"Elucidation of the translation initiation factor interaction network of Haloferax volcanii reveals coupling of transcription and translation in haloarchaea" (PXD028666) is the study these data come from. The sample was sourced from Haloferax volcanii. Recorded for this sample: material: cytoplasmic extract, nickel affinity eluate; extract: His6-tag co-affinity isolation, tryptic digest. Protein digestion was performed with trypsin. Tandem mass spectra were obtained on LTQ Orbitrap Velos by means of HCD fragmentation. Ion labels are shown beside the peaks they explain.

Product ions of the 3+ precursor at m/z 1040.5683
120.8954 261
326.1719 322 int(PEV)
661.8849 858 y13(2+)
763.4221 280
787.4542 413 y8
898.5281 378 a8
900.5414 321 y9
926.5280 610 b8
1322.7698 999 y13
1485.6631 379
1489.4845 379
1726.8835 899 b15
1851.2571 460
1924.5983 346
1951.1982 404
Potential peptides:
1) LVRDEITVLETNLDDAPPEVLGGLQATLK: 60%